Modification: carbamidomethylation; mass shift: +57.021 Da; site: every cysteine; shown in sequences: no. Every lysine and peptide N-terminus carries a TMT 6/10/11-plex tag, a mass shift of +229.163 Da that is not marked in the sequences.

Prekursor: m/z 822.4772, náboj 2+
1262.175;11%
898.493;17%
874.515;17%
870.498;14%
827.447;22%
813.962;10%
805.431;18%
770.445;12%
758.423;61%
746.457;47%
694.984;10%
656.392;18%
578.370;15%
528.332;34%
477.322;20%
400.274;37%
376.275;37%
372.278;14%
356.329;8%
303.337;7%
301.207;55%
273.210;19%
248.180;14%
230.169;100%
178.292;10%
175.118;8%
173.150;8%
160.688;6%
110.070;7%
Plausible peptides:
1. AVQQNGAPATTK: 99%
Molecular formula: C65[13C]8H124N18[15N]2O22 | Calculated mass: 1642.9408 Da | Precursor mass error: -0.6 ppm | Share of listed intensity explained: 69% | Backbone bonds with an ion: 9 of 11 | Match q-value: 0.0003 | Organism: Mus musculus | Measured neutral mass: 1642.940 Da | Order not shown by the fragments: G6-A7, P8-A9
Peaks accounted for: 230.169 [whole tag]; 273.210 [a_1]; 301.207 [b_1]; 372.278 [a_2]; 376.275 [y_1]; 400.274 [b_2]; 477.322 [y_2]; 528.332 [b_3]; 578.370 [y_3]; 656.392 [b_4]; 746.457 [y_5]; 813.962 [prec-NH3^2]; 870.498 [a_7]; 874.515 [y_7]; 898.493 [b_7]

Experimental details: Species listed for the study: Homo sapiens and Mus musculus. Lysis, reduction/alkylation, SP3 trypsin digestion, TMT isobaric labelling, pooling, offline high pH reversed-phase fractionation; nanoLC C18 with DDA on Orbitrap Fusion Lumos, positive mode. Conditions of this sample: method: TMT isobaric labelling, high pH reversed-phase fractionation, nanoLC-MS/MS DDA; fraction: fraction 11. The proteins were cleaved with trypsin. Dissociation method: HCD.